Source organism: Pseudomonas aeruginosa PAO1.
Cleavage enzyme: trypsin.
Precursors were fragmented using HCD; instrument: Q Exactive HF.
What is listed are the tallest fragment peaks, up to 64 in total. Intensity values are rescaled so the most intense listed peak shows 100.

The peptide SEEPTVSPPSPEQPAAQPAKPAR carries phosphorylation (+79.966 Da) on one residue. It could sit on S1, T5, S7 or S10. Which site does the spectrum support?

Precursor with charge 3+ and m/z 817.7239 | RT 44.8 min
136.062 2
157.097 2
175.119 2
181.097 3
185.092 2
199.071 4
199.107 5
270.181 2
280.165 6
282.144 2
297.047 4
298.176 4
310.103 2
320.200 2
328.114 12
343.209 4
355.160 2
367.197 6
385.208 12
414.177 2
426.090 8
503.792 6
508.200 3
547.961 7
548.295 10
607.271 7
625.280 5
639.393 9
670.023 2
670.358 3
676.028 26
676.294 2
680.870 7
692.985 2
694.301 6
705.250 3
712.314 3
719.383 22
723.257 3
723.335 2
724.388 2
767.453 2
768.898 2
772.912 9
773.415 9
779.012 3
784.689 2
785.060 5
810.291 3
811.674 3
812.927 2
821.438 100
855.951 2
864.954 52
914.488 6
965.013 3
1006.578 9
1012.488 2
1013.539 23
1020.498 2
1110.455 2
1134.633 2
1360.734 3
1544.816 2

S1 is the site: S(+79.97)EEPTVSPPSPEQPAAQPAKPAR. b2 at 297.047, b3 at 426.090 and y20 2+ at 1013.539: consistent with S1, not with T5. The assignment to S1 agrees with b3 at 426.090, y17 2+ at 864.954 and y20 2+ at 1013.539, while the assignment to S7 does not. y16 2+ at 821.438, y17 2+ at 864.954 and y20 2+ at 1013.539 will fit S1 but will not fit S10.

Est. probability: 0.99
Marked peaks:
157.097 int SP-CO
175.119 y1
181.097 int PT-H2O
185.092 int SP
199.071 b2-H3PO4
199.107 int PT
280.165 int PTV-H2O
282.144 int SPP
297.047 b2
298.176 int PTV
320.200 y6 2+
328.114 b3-H3PO4
343.209 y3
355.160 int PEQ
385.208 int PTVS
426.090 b3
503.792 y10 2+
625.280 b6-H3PO4
639.393 y6
676.028 y20 3+
680.870 y13 2+
705.250 b6-H2O
712.314 b7-H3PO4
723.257 b6
724.388 y14 2+
767.453 y7
772.912 y15 2+
773.415 y15 2+ isotope
785.060 prec-H3PO4 3+
810.291 b7
812.927 y16-NH3 2+
821.438 y16 2+
855.951 y17-H2O 2+
864.954 y17 2+
914.488 y18 2+
965.013 y19 2+
1006.578 y10
1013.539 y20 2+
1134.633 y11
1360.734 y13
1544.816 y15